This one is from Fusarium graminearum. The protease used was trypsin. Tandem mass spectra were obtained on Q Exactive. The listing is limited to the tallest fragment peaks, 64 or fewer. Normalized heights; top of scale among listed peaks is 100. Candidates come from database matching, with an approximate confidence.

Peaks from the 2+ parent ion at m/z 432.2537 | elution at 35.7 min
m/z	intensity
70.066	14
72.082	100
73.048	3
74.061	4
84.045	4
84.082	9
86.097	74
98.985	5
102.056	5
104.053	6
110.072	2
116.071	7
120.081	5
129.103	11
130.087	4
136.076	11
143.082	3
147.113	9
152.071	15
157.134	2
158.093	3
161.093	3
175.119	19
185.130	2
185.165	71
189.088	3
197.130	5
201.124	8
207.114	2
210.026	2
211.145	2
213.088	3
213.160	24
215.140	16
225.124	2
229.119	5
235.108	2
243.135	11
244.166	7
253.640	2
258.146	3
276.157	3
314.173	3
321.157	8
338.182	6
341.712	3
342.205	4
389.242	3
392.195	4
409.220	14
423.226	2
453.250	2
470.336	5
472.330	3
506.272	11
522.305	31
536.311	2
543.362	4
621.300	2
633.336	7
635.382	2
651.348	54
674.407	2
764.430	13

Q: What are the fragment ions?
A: 175.119 = y1, 338.182 = y2, 409.220 = y3, 522.305 = y4, 651.348 = y5, 764.430 = y6, 213.160 = b2, 342.205 = b3, 158.093 = y1-NH3, 321.157 = y2-NH3, 392.195 = y3-NH3, 633.336 = y5-H2O, 185.165 = a2, 157.134 = int LA-CO, 185.130 = int LA, 207.114 = int AY-CO, 215.140 = int LE-CO, 225.124 = int LE-H2O, 235.108 = int AY, 243.135 = int LE, 314.173 = int ELA, 72.082 = imm. V, 84.045 = imm. E-H2O, 86.097 = imm. L/I, 102.056 = imm. E, 136.076 = imm. Y

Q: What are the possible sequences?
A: VLELAYR
Confidence in the match: 99%

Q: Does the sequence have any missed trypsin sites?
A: Missed sites: 0.